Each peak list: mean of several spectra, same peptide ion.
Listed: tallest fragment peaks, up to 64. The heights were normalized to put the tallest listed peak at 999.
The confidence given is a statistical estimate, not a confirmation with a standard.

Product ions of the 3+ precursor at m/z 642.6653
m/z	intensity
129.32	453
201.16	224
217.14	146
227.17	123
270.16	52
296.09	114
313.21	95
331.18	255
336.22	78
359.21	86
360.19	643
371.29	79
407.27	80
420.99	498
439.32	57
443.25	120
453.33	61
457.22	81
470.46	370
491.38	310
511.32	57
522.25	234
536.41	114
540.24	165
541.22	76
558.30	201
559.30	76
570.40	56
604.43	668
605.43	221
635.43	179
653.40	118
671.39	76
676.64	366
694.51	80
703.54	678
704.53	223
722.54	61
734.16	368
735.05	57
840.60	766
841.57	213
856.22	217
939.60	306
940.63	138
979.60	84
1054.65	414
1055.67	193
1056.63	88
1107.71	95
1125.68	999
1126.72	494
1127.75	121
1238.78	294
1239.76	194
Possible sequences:
* TNDEDLIADVHVLSSGLK: 99%
Modifications: none | Formula: C82H136N22O31 | Explained intensity: 70% | Bond coverage: 12 of 17 | Order not shown by the fragments: T1-N2, S14-K18
Peak assignments: b3-H2O+ = 313.21, b3+ = 331.18, y8++ = 420.99, b4-NH3+ = 443.25, y9++ = 470.46, y5+ = 491.38, b5-NH3+ = 558.30, b5-NH3+ isotope = 559.30, y6+ = 604.43, y6+ isotope = 605.43, b6-NH3+ = 671.39, y13++ = 676.64, y7+ = 703.54, y7+ isotope = 704.53, y14++ = 734.16, y8+ = 840.60, y8+ isotope = 841.57, y16++ = 856.22, y9+ = 939.60, y9+ isotope = 940.63, y10+ = 1054.65, y10+ isotope = 1055.67, y11-H2O+ = 1107.71, y11+ = 1125.68, y11+ isotope = 1126.72, y12+ = 1238.78, y12+ isotope = 1239.76

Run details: organism=Zea mays. The fragments were produced by HCD. Fragments were measured at unit resolution, so match them within 0.5 m/z.